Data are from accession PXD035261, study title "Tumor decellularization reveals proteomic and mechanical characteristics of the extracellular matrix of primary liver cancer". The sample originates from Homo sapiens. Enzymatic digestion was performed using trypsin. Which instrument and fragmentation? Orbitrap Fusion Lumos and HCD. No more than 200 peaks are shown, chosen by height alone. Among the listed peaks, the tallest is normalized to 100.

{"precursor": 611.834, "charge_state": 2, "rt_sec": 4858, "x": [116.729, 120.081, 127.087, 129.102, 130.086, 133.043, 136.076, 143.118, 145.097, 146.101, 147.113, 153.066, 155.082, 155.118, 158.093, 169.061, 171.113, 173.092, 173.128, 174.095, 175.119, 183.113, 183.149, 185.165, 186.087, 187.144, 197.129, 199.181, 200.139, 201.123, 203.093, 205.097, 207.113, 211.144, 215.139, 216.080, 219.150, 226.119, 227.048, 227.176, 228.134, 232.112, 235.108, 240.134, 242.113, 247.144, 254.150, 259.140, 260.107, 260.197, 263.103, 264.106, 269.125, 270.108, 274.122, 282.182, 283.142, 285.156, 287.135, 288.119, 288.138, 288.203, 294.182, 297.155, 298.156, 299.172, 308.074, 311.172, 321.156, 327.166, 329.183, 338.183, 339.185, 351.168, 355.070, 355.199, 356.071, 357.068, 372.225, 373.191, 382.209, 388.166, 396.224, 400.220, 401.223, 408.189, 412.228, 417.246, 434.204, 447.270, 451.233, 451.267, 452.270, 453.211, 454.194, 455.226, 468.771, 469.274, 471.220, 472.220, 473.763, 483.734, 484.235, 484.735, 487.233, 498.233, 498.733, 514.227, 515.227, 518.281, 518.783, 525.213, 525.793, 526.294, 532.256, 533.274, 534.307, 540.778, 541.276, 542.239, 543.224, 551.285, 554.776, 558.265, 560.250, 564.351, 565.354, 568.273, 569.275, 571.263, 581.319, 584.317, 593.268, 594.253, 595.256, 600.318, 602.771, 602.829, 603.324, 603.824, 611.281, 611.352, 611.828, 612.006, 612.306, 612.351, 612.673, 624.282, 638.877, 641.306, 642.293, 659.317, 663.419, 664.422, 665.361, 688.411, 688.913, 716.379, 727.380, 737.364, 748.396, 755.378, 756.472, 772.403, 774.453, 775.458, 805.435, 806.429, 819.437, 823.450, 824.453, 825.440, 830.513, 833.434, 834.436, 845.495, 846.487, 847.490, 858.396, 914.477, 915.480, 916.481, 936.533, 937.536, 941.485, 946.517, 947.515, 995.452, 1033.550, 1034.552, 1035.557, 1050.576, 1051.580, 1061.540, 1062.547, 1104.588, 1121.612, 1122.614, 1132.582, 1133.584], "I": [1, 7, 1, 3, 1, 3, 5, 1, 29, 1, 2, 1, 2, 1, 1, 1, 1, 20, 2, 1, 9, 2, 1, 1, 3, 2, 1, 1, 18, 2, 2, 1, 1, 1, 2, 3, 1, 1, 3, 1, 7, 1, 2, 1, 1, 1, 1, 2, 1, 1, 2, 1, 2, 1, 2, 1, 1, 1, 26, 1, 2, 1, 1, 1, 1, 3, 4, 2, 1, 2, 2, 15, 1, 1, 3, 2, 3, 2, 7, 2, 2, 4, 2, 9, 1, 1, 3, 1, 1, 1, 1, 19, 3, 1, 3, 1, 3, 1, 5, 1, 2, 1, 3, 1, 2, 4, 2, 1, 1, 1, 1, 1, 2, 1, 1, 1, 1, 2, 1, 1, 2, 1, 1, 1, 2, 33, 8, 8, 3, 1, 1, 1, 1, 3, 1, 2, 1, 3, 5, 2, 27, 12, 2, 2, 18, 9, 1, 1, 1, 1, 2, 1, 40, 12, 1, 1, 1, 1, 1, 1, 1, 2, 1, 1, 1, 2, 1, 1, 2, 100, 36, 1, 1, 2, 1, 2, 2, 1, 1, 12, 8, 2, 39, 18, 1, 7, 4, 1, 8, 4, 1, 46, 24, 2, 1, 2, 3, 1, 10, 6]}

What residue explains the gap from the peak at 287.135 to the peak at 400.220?
Observed 113.085, residue mass 113.084, matched to leucine or isoleucine (L/I).

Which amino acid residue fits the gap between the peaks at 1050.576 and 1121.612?
Here the gap is 71.036, a match for alanine (A) with its residue mass of 71.037.

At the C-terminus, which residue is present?
It is arginine (R).

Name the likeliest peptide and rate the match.
TANLC[Carbamidomethyl]VLLYR (0.99)

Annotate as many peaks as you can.
y6 = 823.450, y8 = 1050.576, y5 = 663.419, y7 = 936.533, y6 iso1 = 824.453, y4 = 564.351, a2 = 145.097, b3 = 287.135, y8 iso1 = 1051.580, b2 = 173.092, y3 = 451.267, y7 iso1 = 937.536, internal NL-CO = 200.139, y2 = 338.183, y5 iso1 = 664.422, b4 = 400.220, y1 = 175.119, y4 iso1 = 565.354, y8-NH3 = 1033.550, internal NL = 228.134, a4 = 372.225, imm Y = 136.076, precursor-NH3(2+) = 603.324, y8-NH3 iso1 = 1034.552, internal NLC[Carbamidomethyl] = 388.166, internal AN = 186.087, imm C(cam) = 133.043, y3 iso1 = 452.270, y9 = 1121.612, y6(2+) = 412.228, precursor-H2O(2+) = 602.829, internal ANL = 299.172, y7(2+) = 468.771, b5-NH3 = 543.224, a3 = 259.140, precursor-NH3(2+) iso1 = 603.824, internal LC[Carbamidomethyl]V = 373.191, b5 = 560.250, b6-NH3 = 642.293, y8(2+) = 525.793, b3 iso1 = 288.138, internal LC[Carbamidomethyl] = 274.122, b4-H2O = 382.209, b3-H2O = 269.125, y9-NH3 = 1104.588, b7-NH3 = 755.378, internal NLC[Carbamidomethyl]V = 487.233, b2-H2O = 155.082, y9 iso1 = 1122.614, y2-NH3 = 321.156, b6 = 659.317, a2 iso1 = 146.101, internal C[Carbamidomethyl]V = 260.107, b7 = 772.403, y6-NH3 = 806.429, y2 iso1 = 339.185, internal LL-CO = 199.181, b3-NH3 = 270.108, y1-NH3 = 158.093, y7(2+) iso1 = 469.274, internal LL = 227.176, b2 iso1 = 174.095, y8-NH3 iso2 = 1035.557, b6-H2O = 641.306, y8(2+) iso1 = 526.294, internal C[Carbamidomethyl]V-CO = 232.112, b5-H2O = 542.239, b4 iso1 = 401.223, a5 = 532.256

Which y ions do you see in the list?
y1, y2, y3, y4, y5, y6, y7, y8 and y9.

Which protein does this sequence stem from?
Complement C1q subcomponent subunit C (C1QC, P02747), residues 175 to 184.